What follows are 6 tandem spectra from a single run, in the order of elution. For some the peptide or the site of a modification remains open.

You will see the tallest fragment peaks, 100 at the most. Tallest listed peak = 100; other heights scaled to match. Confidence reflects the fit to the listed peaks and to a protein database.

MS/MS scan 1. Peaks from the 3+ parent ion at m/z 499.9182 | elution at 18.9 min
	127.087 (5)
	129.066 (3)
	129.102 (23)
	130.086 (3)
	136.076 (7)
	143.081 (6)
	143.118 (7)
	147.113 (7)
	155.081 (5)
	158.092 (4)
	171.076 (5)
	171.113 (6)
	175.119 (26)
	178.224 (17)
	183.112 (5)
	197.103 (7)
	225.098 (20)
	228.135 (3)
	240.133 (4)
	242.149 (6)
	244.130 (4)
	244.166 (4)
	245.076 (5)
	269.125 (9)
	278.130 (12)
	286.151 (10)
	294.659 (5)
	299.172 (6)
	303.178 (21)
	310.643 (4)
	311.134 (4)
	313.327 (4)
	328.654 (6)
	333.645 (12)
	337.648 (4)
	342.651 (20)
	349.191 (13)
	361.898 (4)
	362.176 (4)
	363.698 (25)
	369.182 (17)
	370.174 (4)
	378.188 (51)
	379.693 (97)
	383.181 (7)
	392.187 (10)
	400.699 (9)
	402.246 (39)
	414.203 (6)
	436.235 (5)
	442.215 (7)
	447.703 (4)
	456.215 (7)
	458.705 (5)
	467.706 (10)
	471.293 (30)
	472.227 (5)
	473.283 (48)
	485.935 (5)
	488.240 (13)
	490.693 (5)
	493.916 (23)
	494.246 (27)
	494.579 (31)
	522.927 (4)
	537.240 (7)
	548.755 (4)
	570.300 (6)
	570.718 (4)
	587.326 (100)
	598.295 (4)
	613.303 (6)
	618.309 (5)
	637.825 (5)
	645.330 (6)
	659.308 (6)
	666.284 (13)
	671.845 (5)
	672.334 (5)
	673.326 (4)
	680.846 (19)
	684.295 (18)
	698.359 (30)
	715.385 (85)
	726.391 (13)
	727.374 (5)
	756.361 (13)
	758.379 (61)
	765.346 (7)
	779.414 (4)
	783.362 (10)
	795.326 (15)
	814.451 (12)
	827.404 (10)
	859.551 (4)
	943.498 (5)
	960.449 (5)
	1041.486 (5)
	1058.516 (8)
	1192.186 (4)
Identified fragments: 587.326 y5, 715.385 y6, 473.283 y4, 402.246 y3, 494.579 prec-NH3+++ iso1, 698.359 y6-NH3, 494.246 prec-NH3+++, 175.119 y1, 493.916 prec-H2O+++, 303.178 y2, 225.098 b2, 342.651 b6++, 680.846 y12++, 684.295 b6, 666.284 b6-H2O, 278.130 b5++, 333.645 b6-H2O++, 814.451 y7, 783.362 b7, 286.151 y2-NH3, 392.187 b7++, 269.125 b5-H2O++, 1058.516 y9, 197.103 a2, 456.215 b8++, 537.240 b5-H2O, 143.118 AV-CO internal, 383.181 b7-H2O++, 765.346 b7-H2O, 171.113 AV internal, 299.172 AVQ internal, 570.300 y5-NH3, 245.076 DE internal, 672.334 y12-NH3++, 671.845 y12-H2O++, 943.498 y8, 244.130 KD internal, 447.703 b8-NH3++, 548.755 b10++, 598.295 b11++, 158.092 y1-NH3, 228.135 VQ internal
Suggested sequence: HSSKDEVQNAVQR, 0.99
From protein: Collagen alpha-3(VI) chain (COL6A3, P12111) | Precursor neutral mass: 1496.733 Da

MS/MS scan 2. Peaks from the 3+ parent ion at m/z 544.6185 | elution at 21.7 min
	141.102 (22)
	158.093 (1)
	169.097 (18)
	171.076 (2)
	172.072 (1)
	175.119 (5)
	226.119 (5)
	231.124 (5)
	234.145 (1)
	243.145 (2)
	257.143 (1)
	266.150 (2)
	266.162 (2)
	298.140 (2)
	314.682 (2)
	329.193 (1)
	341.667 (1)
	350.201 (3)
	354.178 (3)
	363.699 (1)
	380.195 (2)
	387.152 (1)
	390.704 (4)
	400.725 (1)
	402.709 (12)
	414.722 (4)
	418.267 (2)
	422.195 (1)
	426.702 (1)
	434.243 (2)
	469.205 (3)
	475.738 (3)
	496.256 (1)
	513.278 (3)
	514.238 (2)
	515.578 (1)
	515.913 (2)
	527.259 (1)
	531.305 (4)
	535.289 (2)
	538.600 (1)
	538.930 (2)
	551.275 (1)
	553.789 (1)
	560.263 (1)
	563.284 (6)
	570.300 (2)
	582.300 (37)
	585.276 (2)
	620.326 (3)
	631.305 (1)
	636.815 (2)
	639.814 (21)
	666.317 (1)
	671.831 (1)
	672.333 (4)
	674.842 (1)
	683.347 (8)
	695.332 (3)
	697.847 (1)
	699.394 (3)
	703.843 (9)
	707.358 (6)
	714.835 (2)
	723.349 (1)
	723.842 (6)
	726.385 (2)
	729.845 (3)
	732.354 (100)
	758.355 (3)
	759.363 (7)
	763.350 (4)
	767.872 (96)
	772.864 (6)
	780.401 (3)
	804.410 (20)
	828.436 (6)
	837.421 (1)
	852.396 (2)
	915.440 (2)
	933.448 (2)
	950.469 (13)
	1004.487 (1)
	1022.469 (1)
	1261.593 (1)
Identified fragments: 804.410 y8, 402.709 y8++, 707.358 y7, 828.436 b8, 414.722 b8++, 531.305 b5, 620.326 y6, 699.394 b7, 350.201 b7++, 933.448 y9, 418.267 y4, 915.440 y9-H2O, 266.162 b2, 314.682 b6++, 234.145 y2, 1004.487 y10, 551.275 y11++, 674.842 y14-H2O++
Suggested sequence: KHPPAPAEPSSDLASK, 0.90
From protein: Ribosome-binding protein 1 (RRBP1, Q9P2E9) | Precursor neutral mass: 1630.834 Da

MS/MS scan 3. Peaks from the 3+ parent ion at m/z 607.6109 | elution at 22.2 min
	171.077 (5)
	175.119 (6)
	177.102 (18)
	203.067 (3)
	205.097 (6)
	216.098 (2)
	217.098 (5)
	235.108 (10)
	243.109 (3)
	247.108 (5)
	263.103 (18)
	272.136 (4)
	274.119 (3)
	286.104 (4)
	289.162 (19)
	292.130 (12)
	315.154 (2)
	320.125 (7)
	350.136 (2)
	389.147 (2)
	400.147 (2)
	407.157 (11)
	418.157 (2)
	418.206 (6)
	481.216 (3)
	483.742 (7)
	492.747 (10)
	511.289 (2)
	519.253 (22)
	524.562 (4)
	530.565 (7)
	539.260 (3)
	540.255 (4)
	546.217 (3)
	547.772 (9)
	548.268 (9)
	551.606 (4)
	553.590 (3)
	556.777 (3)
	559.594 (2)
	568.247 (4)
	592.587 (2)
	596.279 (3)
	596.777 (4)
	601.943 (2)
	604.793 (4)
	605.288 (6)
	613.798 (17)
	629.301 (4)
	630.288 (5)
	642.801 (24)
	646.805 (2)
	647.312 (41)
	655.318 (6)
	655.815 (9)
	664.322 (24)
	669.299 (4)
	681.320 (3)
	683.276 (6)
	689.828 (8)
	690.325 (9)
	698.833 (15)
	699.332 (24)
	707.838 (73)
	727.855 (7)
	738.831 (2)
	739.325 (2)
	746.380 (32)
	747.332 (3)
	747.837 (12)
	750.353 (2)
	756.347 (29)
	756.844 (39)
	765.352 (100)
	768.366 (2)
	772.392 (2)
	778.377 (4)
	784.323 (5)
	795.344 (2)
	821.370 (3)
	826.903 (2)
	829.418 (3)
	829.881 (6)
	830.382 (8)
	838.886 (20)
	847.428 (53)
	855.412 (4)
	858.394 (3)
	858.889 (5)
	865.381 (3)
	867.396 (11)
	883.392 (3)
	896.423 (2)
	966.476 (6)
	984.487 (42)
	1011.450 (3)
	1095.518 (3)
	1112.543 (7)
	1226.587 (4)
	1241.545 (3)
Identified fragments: 765.352 y13++, 707.838 y12++, 847.428 y7, 984.487 y8, 647.312 y5, 756.844 y13-NH3++, 746.380 y6, 756.347 y13-H2O++, 664.322 y11++, 699.332 y12-NH3++, 519.253 y4, 838.886 y14++, 289.162 y2, 263.103 FD internal, 177.102 GF-CO internal, 613.798 y10++, 698.833 y12-H2O++, 292.130 b3, 867.396 y15++, 407.157 b4, 235.108 FD-CO internal, 492.747 y8++, 548.268 y9-NH3++, 655.815 y11-NH3++, 547.772 y9-H2O++, 830.382 y14-H2O++ iso1, 1112.543 y9, 320.125 GFD internal, 483.742 y8-H2O++, 655.318 y11-H2O++, 966.476 y8-H2O, 205.097 GF internal, 605.288 y10-NH3++, 175.119 y1, 418.206 y3, 829.881 y14-H2O++, 630.288 y5-NH3, 858.889 y15-NH3++, 1226.587 y10, 604.793 y10-H2O++, 629.301 y5-H2O, 272.136 y2-NH3, 556.777 y9++, 243.109 NQ internal, 858.394 y15-H2O++, 203.067 DS internal, 829.418 y7-H2O, 1095.518 y9-NH3, 274.119 b3-H2O, 481.216 TNQH internal, 389.147 b4-H2O, 216.098 TN internal, 350.136 FDS internal, 559.594 y14+++, 418.157 DSTN internal, 315.154 y5-H2O++
Suggested sequence: SGFDSTNQHTVQTENR, 0.99
From protein: DnaJ homolog subfamily B member 9 (DNAJB9, Q9UBS3) | Precursor neutral mass: 1819.811 Da

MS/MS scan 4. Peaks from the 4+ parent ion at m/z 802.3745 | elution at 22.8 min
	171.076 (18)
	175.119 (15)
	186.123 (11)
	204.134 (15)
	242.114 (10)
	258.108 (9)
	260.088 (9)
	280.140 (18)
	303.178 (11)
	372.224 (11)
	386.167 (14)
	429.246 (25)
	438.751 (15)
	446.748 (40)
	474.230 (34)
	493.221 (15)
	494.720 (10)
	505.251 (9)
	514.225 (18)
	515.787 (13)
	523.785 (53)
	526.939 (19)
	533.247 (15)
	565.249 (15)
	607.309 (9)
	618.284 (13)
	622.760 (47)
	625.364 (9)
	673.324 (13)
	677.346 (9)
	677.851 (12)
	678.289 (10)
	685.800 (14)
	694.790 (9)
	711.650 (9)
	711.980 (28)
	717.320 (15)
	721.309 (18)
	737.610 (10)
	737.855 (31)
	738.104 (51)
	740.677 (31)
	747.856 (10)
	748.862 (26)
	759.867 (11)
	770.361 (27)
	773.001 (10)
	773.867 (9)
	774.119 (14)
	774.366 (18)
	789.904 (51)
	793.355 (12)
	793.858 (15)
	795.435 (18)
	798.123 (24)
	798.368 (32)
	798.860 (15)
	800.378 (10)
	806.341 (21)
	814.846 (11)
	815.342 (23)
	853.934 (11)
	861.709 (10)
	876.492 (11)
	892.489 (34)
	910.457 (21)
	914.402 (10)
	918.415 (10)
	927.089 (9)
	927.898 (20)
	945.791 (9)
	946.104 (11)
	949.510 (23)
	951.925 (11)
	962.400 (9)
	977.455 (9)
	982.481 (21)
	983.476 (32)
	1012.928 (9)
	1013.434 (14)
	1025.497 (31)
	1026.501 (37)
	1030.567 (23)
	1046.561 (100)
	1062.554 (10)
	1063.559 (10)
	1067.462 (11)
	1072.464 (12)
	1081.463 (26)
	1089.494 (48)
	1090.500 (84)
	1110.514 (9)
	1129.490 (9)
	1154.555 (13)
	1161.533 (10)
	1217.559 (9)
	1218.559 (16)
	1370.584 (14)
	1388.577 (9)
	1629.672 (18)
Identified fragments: 1046.561 y12, 523.785 y12++, 789.904 y18++, 738.104 y33++++ iso2, 446.748 y10++, 892.489 y10, 798.368 prec-NH3++++ iso1, 737.855 y33++++ iso1, 429.246 y5, 798.123 prec-NH3++++, 949.510 y11, 910.457 y21++, 806.341 b18-NH3++, 982.481 y23++, 526.939 y18+++, 795.435 y9, 533.247 PGAP(ox)GH internal, 204.134 y2, 565.249 b12++, 677.851 y15++ iso1, 1072.464 b24-NH3++, 186.123 y2-H2O, 853.934 y20++, 372.224 y4, 814.846 b18++, 242.114 P(ox)GA internal, 737.610 y33++++, 260.088 b3, 625.364 y7, 258.108 GSP(ox) internal, 607.309 y21+++, 677.346 y15++, 1129.490 b12
Suggested sequence: DGSP(ox)GGKGDRGENGSP(ox)GAPGAP(ox)GHPGPP(ox)GPVGPAGK, 0.30
Precursor neutral mass: 3205.469 Da

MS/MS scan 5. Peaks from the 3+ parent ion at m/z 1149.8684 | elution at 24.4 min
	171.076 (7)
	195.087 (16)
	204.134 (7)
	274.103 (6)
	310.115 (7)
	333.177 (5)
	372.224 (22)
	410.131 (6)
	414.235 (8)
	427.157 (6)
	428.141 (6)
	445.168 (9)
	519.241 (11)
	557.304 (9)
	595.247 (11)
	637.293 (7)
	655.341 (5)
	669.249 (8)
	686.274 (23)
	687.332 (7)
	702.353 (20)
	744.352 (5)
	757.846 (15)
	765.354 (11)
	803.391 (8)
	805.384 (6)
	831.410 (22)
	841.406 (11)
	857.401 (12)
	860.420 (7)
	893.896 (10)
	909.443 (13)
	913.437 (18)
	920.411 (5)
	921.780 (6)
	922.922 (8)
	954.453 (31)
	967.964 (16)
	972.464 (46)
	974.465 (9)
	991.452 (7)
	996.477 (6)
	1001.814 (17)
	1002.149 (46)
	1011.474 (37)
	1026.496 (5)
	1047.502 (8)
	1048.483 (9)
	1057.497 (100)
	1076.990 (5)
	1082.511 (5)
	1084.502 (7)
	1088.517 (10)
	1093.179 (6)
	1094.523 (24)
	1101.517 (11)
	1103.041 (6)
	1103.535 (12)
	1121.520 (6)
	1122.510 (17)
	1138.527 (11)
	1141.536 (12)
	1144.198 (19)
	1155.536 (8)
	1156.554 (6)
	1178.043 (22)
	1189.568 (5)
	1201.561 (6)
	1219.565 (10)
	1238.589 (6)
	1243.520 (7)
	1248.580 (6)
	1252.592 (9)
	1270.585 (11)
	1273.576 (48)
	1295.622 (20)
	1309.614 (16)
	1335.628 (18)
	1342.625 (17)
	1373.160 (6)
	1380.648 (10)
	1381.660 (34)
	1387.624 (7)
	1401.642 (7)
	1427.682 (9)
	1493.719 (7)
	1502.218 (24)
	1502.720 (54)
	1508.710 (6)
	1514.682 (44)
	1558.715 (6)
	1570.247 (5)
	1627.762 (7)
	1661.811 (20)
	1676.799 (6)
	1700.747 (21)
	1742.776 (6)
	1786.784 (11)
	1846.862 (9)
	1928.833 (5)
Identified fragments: 1502.720 y33++ iso1, 1011.474 y11, 1381.660 y30++, 954.453 y10, 1094.523 y24-NH3++, 1502.218 y33++, 686.274 b8, 831.410 y18++, 1295.622 y14, 1661.811 y18, 1144.198 prec-NH3+++, 1122.510 y12-NH3, 857.401 y9, 1103.535 y24++ iso1, 519.241 y5, 1786.784 b20, 893.896 b20++, 445.168 b5, 669.249 b8-NH3, 687.332 y7, 1243.520 b14, 204.134 y2, 1103.041 y24++, 428.141 b5-NH3, 427.157 b5-H2O, 1373.160 y30-NH3++, 274.103 SGE internal, 1121.520 y12-H2O, 333.177 y3, 1076.990 b24++, 744.352 y8
Suggested sequence: GNSGEP(ox)GAP(ox)GSKGDTGAKGEP(ox)GPVGVQGPP(ox)GPAGEEGK, 0.35
Precursor neutral mass: 3446.583 Da

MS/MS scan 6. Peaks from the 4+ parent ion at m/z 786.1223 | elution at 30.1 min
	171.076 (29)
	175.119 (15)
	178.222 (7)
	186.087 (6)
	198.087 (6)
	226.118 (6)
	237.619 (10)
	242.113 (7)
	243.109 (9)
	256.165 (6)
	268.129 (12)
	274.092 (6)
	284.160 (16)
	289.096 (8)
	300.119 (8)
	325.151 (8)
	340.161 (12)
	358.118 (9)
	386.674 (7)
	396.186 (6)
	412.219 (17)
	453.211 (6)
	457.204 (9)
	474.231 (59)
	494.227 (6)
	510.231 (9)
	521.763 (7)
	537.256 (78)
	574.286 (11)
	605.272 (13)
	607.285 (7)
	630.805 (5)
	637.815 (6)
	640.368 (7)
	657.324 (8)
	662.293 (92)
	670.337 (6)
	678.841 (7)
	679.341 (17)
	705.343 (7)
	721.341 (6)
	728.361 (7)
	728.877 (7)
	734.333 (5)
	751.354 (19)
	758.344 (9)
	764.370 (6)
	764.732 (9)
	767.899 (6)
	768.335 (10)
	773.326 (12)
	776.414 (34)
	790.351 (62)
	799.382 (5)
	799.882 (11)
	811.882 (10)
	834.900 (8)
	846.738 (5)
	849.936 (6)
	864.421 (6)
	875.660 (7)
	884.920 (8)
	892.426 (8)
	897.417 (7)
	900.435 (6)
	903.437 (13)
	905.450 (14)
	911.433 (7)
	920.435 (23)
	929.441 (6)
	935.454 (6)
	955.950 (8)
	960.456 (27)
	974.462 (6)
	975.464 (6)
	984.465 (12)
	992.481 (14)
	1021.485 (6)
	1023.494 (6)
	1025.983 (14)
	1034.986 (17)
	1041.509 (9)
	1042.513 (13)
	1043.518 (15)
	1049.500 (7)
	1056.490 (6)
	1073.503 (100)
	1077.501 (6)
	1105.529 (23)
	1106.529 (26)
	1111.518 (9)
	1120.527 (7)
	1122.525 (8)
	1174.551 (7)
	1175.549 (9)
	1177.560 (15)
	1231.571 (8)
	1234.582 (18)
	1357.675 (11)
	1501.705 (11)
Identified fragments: 1073.503 y10, 662.293 y6, 537.256 y10++, 790.351 y7, 474.231 y4, 171.076 P(ox)G internal, 960.456 y9, 1106.529 b14, 920.435 b23++, 751.354 b19++, 1234.582 b16, 1034.986 b26++, 412.219 P(ox)GLQ internal, 284.160 P(ox)GL internal, 175.119 y1, 1177.560 b15, 1025.983 b26-H2O++, 605.272 y5, 903.437 y8, 268.129 GPP(ox) internal, 773.326 y7-NH3, 340.161 b5, 984.465 b25++, 1501.705 b19, 799.882 b20++, 237.619 y4++, 811.882 y17-H2O++, 1175.549 y11 iso1, 1111.518 b28-NH3++, 457.204 y4-NH3, 243.109 b4, 510.231 b7, 884.920 b22++, 300.119 P(ox)GE internal, 1231.571 y12, 325.151 GPP(ox)G internal, 955.950 b24++, 607.285 b8, 1174.551 y11, 386.674 y7-H2O++, 897.417 y19-NH3++, 911.433 b23-H2O++, 242.113 P(ox)GA internal, 494.227 PP(ox)GPE internal, 186.087 b3, 975.464 b25-H2O++, 453.211 b6, 226.118 AGP internal
Suggested sequence: GGAGPP(ox)GPEGGKGAAGPP(ox)GPP(ox)GAAGTP(ox)GLQGMP(ox)GER, 0.70
Precursor neutral mass: 3140.460 Da

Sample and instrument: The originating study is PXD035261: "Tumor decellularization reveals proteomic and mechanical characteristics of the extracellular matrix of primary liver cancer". Sample origin: Homo sapiens. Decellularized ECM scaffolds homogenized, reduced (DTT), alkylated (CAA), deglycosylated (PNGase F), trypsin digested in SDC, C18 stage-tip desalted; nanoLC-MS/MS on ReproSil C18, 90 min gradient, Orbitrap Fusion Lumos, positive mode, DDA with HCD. The enzyme used for digestion was trypsin. Instrument: Orbitrap Fusion Lumos; fragmentation: HCD.